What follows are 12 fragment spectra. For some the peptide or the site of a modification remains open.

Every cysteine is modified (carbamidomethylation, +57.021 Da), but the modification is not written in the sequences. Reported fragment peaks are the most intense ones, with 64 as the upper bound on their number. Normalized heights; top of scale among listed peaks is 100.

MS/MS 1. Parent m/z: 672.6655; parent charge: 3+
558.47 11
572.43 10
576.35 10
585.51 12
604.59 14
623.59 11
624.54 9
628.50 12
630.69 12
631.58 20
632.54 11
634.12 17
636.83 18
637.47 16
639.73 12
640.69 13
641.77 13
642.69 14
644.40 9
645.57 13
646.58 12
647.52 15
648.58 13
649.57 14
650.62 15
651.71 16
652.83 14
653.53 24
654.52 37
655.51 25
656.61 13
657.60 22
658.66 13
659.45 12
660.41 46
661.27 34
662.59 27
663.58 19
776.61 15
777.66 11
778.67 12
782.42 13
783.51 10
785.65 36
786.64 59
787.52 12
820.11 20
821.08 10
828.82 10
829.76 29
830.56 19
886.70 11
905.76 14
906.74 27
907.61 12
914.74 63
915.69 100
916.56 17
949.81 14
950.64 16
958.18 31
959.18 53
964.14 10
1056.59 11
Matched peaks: 576.35 y4; 647.52 y5 +A; 786.64 y13^2; 915.69 y16^2 +GNS; 959.18 y17^2 +S; 558.47 y9^2 or b11^2
Likeliest peptide: VSGNSPVIFDVTH(ox)ALQCR
Posterior probability: 65%
Other possibilities: VSGNSP(ox)VIFDVTHALQCR, probability 10%
These differ only in where the modification sits.

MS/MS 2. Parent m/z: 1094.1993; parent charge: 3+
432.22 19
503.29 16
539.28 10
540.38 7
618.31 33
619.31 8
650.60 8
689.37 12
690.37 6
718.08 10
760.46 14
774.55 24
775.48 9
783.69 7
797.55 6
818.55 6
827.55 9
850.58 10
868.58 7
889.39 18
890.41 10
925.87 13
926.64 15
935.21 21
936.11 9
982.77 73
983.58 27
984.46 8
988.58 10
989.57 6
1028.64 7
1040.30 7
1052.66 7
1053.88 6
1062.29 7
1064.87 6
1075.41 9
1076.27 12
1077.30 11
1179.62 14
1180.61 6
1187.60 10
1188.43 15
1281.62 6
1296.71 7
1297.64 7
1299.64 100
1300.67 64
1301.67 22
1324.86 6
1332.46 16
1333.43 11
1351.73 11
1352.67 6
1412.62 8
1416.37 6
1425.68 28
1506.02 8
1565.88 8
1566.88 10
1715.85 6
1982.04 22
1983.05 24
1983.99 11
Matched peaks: 432.22 y3 +CPR; 503.29 y4 +A; 618.31 y5 +D; 689.37 y6 +A; 760.46 y7 +A; 889.39 y8 +E; 988.58 y9 +V; 1299.64 y12 +PIT; 650.60 y12^2; 1412.62 y13 +L; 1715.85 y16 +SDT; 539.28 b5; 1179.62 b11; 1351.73 b13 +TA; 1565.88 b15 +TI; 783.69 b15^2; 935.21 b18^2 +SDT; 1982.04 b19 +L; 1040.30 b20^2 +P; 1296.71 b25^2; 1332.46 b26^2 +A; 1425.68 b28^2 +DA; 1281.62 y12-18; 774.55 b15-18^2; 982.77 b19-18^2; 1187.60 b23-18^2; 1416.37 b28-18^2; 690.37 y6 M+1; 890.41 y8 M+1; 989.57 y9 M+1; 1180.61 b11 M+1; 1300.67 y12 M+1; 1352.67 b13 M+1; 1983.05 b19 M+1
Likeliest peptide: APLQEPEM(ox)APVTATISDTLPITVEAADACPR
Posterior probability: 35%

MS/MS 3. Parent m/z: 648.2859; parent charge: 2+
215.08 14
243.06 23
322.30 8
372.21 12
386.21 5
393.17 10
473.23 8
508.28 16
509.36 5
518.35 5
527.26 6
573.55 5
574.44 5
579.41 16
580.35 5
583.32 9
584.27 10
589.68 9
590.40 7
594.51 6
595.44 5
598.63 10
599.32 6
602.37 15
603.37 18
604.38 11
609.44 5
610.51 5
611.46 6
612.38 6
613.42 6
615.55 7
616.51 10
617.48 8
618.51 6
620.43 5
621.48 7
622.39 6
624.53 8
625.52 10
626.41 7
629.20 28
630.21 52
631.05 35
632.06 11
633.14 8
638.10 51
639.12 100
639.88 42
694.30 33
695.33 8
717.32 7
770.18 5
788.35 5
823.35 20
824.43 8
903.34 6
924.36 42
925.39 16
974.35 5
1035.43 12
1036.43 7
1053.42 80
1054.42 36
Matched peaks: 322.30 y2 +FR; 393.17 y3 +A; 508.28 y4 +D; 579.41 y5 +A; 694.30 y6 +D; 823.35 y7 +E; 924.36 y8 +T; 1053.42 y9 +E; 527.26 y9^2; 243.06 b2 +VE(me); 372.21 b3 +E; 473.23 b4 +T; 602.37 b5 +E; 717.32 b6 +D; 788.35 b7 +A; 903.34 b8 +D; 974.35 b9 +A; 1035.43 y9-18; 584.27 b5-18; 215.08 a2; 639.12 precursor-18^2; 509.36 y4 M+1; 580.35 y5 M+1; 695.33 y6 M+1; 824.43 y7 M+1; 925.39 y8 M+1; 1054.42 y9 M+1
Likeliest peptide: VE(me)ETEDADAFR
Posterior probability: 90%

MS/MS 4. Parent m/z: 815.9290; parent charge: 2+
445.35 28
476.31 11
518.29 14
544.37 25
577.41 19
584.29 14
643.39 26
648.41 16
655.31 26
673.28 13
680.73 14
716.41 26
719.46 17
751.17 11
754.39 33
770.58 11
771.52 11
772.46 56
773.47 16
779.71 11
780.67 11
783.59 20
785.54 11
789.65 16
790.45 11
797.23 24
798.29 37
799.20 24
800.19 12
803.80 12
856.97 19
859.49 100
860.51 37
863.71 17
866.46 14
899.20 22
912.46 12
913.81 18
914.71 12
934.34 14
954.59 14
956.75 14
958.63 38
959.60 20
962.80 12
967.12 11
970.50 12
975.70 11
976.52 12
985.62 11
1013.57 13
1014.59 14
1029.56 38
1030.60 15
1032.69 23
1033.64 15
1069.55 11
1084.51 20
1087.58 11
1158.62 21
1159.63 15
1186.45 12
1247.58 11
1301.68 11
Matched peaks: 445.35 y4; 544.37 y5 +V; 643.39 y6 +V; 772.46 y7 +E; 859.49 y8 +S; 958.63 y9 +V; 1029.56 y10 +A; 1158.62 y11 +E; 1301.68 y12 +E(me); 673.28 b6; 1087.58 b10; 584.29 b5-18; 655.31 b6-18; 754.39 b7-18; 970.50 b9-18; 1069.55 b10-18; 773.47 y7 M+1; 860.51 y8 M+1; 959.60 y9 M+1; 1030.60 y10 M+1; 1159.63 y11 M+1
Likeliest peptide: ESIE(me)EAVSEVVNALK
Posterior probability: 80%
Other possibilities: ESIEE(me)AVSEVVNALK, probability 5%
These differ only in where the modification sits.

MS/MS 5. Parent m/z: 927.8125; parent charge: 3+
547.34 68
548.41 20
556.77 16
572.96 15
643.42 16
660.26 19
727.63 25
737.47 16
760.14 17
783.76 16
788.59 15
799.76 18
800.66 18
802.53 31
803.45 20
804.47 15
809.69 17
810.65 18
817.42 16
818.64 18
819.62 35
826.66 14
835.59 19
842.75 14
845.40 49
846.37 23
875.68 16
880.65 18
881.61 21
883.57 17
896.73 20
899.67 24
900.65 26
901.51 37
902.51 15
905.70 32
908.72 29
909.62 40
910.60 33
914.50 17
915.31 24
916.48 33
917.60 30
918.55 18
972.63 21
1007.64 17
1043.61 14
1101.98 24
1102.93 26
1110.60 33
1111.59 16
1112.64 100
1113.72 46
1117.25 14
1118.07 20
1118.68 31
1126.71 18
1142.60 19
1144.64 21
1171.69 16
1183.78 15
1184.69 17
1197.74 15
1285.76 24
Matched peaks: 547.34 y5; 660.26 y6 +I; 788.59 y7 +Q; 845.40 y8 +G; 916.48 y9 +A; 1144.64 y11 +Q(deam)V; 572.96 y11^2; 905.70 y18^2; 802.53 b8; 901.51 b9 +V; 972.63 b10 +A; 1043.61 b11 +A; 1171.69 b12 +Q; 1285.76 b13 +N; 727.63 b15^2 +PA; 819.62 b17^2 +LA; 1118.07 b23^2; 883.57 b9-18; 643.42 y6-17 or b13^2; 548.41 y5 M+1; 803.45 b8 M+1; 846.37 y8 M+1; 902.51 b9 M+1
Likeliest peptide: FAGDLGQLVAAQNPALAQ(deam)VAGQIPSDTK
Posterior probability: 75%
Other possibilities: FAGDLGQLVAAQNPALAQVAGQ(deam)IPSDTK, probability 10%

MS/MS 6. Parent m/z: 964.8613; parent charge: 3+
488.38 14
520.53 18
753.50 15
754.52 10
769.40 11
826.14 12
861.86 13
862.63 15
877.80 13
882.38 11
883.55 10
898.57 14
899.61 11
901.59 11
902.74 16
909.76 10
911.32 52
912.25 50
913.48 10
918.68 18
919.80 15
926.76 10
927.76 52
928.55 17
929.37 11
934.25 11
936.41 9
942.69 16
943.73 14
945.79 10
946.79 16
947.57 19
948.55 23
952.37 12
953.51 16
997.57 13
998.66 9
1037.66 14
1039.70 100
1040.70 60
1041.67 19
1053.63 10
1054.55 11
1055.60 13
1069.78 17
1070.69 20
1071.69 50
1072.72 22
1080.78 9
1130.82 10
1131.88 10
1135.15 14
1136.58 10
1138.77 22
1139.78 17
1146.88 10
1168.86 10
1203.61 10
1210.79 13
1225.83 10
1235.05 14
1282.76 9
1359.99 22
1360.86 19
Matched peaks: 488.38 y4; 942.69 y8; 1071.69 y9 +T(fo); 898.57 y16^2; 1070.69 y20^2; 753.50 b7; 1210.79 b12; 1039.70 b20^2; 1146.88 b22^2 +NV; 1359.99 b26^2; 1053.63 y9-18; 911.32 b18^2 or b9; 1072.72 y9 M+1
Likeliest peptide: AQILQQAGTSVLAQANQVT(fo)QNVLSLLR
Posterior probability: 40%

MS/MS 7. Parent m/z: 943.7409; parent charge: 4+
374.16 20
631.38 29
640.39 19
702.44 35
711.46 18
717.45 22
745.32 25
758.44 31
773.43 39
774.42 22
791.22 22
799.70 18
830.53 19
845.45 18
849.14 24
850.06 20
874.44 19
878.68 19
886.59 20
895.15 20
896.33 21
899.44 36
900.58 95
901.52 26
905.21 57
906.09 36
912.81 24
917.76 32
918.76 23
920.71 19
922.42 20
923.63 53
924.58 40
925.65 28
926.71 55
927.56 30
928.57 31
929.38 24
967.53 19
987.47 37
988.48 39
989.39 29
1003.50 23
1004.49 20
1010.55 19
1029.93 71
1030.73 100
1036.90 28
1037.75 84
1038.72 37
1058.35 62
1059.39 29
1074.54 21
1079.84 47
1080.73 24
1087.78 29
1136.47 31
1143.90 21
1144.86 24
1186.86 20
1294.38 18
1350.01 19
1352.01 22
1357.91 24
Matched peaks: none made
Likeliest peptide: no confident match

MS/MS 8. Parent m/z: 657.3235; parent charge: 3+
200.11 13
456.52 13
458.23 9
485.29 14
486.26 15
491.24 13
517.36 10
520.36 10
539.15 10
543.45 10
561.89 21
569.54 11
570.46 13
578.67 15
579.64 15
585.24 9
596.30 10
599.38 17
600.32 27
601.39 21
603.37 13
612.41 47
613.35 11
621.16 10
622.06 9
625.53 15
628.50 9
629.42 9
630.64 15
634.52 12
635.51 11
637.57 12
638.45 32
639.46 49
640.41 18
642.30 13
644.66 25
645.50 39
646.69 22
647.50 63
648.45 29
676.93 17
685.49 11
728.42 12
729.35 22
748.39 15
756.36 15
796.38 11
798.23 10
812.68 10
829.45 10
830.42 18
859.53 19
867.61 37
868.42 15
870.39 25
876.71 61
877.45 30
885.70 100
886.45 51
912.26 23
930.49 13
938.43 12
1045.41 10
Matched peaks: 485.29 y4; 600.32 y5 +N(deam); 729.35 y6 +E; 830.42 y7 +T; 885.70 y17^2; 200.11 b2 +AQ; 596.30 b6; 796.38 b8 +EA; 867.61 b9 +A; 938.43 b10 +A; 520.36 b11^2 +T; 612.41 b13-18^2; 868.42 b9 M+1
Likeliest peptide: AQPDLAEAAATTTEN(deam)PLQK
Posterior probability: 45%
Other possibilities: AQPDLAEAAATTTENPLQ(deam)K, probability 35%; AQPDLAEAAATTTENPLQK with an M+1 precursor, probability 15%

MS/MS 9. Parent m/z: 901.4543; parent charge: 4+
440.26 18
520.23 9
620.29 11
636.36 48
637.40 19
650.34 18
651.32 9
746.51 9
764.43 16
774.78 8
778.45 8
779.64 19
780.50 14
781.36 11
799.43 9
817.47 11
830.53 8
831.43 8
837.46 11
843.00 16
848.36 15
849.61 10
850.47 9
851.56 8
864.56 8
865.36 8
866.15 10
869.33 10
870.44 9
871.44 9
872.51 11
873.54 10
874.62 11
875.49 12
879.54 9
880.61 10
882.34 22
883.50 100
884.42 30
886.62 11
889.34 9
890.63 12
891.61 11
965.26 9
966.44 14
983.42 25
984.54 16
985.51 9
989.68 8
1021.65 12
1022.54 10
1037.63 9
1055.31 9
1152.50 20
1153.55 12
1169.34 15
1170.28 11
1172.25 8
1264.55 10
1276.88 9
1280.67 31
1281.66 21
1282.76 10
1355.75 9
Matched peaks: 440.26 y4; 636.36 y6 +PV; 764.43 y7 +Q; 965.26 y17^2; 620.29 b6; 848.36 b8 +VE; 1264.55 b12; 1355.75 b25^2; 875.49 y8-18; 637.40 y6 M+1
Likeliest peptide: FTNSAVVETVDTP(ox)VVVDEPRPVENVEQPVPAPR
Posterior probability: 10%
Other possibilities: FTNSAVVETVDTPVVVDEP(ox)RPVENVEQPVPAPR, probability 10%; FTNSAVVETVDTPVVVDEPRP(ox)VENVEQPVPAPR, probability 10%; FTNSAVVETVDTPVVDDKPRPVENVEQPVPAPR with an M+1 precursor, probability 5%

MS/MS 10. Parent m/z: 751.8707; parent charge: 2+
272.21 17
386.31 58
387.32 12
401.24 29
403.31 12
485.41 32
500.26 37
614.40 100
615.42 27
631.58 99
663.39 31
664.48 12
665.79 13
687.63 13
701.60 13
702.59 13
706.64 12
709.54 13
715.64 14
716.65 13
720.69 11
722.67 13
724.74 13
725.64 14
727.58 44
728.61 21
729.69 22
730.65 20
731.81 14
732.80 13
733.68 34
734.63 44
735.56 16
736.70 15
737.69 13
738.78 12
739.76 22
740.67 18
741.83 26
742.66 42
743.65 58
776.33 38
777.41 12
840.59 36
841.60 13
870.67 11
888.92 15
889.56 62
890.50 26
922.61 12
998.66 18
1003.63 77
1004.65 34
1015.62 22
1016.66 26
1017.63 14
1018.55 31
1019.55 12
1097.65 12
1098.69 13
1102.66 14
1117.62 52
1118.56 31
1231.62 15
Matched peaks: 386.31 y3 +NPR; 485.41 y4 +V; 614.40 y5 +E; 727.58 y6 +I; 840.59 y7 +L; 1003.63 y8 +Y; 1102.66 y9 +V; 401.24 b3 +(ac)-DNE; 500.26 b4 +V; 663.39 b5 +Y; 776.33 b6 +L; 889.56 b7 +I; 1018.55 b8 +E; 1117.62 b9 +V; 1231.62 b10 +N; 272.21 b2 or y2; 742.66 precursor-18^2; 387.32 y3 M+1; 615.42 y5 M+1; 664.48 b5 M+1; 728.61 y6 M+1; 777.41 b6 M+1; 841.60 y7 M+1; 890.50 b7 M+1; 1004.65 y8 M+1; 1019.55 b8 M+1; 1118.56 b9 M+1
Likeliest peptide: (ac)-DNEVYLIEVNPR
Posterior probability: 85%

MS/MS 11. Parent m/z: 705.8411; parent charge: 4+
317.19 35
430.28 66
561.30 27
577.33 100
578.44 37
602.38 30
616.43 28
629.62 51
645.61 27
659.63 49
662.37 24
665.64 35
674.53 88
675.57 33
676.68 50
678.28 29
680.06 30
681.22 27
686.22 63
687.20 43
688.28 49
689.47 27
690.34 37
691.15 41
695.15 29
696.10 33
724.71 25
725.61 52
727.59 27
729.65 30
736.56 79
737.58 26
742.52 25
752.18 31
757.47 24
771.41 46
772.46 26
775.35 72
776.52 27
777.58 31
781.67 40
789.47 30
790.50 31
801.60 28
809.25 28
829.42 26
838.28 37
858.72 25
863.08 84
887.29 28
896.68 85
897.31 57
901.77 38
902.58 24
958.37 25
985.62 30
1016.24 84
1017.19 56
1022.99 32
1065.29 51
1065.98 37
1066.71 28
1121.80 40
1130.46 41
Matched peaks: 561.30 y6; 690.34 y7 +E; 789.47 y8 +V; 809.25 y15^2; 1022.99 y19^2; 662.37 b7; 775.35 b8 +I; 695.15 b14^2; 752.18 b15^2 +L; 958.37 b18^2 +YHL; 1016.24 b19^2 +D; 1065.98 b20^2 +V; 1130.46 b21^2 +E; 887.29 y9-17; 742.52 y14-18^2; 757.47 b8-18; 776.52 b8 M+1
Likeliest peptide: SEGPGSFIPAFLDALYHLDVEAANATN with an M+1 precursor
Posterior probability: 90%

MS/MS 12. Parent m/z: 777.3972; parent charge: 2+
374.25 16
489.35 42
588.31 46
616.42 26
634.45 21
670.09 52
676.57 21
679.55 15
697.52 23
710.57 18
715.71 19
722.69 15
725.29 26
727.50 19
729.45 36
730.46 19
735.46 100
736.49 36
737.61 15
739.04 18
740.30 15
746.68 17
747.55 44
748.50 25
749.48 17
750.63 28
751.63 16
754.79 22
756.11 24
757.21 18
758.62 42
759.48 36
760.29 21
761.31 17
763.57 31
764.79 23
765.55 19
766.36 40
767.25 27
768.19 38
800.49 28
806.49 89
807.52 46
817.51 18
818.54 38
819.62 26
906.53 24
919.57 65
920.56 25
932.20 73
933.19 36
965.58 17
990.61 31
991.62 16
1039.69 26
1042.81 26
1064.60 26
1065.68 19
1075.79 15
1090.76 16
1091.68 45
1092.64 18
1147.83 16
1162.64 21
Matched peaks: 374.25 y4; 489.35 y5 +D; 588.31 y6 +V; 735.46 y7 +F; 806.49 y8 +A; 919.57 y9 +L; 990.61 y10 +A; 1091.68 y11 +T; 1162.64 y12 +A; 634.45 b7; 747.55 b8 +L; 818.54 b9 +A; 965.58 b10 +F; 1064.60 b11 +V; 616.42 b7-18; 729.45 b8-18; 800.49 b9-18; 768.19 precursor-18^2; 730.46 b8-18 M+1; 736.49 y7 M+1; 807.52 y8 M+1; 920.56 y9 M+1; 991.62 y10 M+1; 1065.68 b11 M+1; 1092.64 y11 M+1
Likeliest peptide: GIGYATALAFVDAGAR with an M+1 precursor
Posterior probability: 90%

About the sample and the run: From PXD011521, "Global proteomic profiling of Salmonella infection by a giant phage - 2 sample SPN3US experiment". Cells pelleted and boiled in SDS buffer; SDS-PAGE with six gel slices per lane; TCEP reduction, iodoacetamide alkylation, trypsin digestion; label-free HPLC-ESI-MS/MS on an LTQ Orbitrap Velos Pro. Digestion enzyme: trypsin. Instrument for these spectra: LTQ Orbitrap Velos. Expect fragment mass errors of up to 0.5 m/z.